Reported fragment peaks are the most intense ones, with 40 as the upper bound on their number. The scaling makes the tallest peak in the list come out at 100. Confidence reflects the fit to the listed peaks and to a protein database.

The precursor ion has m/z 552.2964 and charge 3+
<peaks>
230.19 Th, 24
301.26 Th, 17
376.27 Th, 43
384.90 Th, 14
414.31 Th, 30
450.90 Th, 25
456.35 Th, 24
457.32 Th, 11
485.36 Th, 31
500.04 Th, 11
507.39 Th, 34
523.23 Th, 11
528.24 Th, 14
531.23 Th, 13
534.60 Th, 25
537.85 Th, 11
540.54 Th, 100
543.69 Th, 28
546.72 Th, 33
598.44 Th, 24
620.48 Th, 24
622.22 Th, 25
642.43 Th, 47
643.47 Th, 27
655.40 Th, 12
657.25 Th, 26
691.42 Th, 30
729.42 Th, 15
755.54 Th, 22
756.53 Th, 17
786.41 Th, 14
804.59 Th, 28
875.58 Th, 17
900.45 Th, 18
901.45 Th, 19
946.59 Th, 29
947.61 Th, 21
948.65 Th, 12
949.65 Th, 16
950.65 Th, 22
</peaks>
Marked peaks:
y4+: 528.24
y6+: 786.41
y7+: 900.45
y7++: 450.90
y8++: 507.39
b2+: 456.35
b3+: 642.43
b4+: 755.54
b6++: 500.04
y5+ or y10++: 657.25
Plausible peptides: {"(tmt)-LIWINEEDHTR": 0.99}
Precursor mass error: -0.2 ppm | Matched intensity: 24% | Cleavages seen: 6 of 10 | Neutral mass: 1653.867 Da | Termini: one end was not made by the enzyme | Order not fixed by the main ion series: L1-I2, D8-R11

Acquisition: Material from Mus musculus was analysed. Peptides were produced with trypsin as the protease. Precursors were fragmented using CID; instrument: Orbitrap Fusion Lumos. MS2 resolution: low (0.5 m/z tolerance).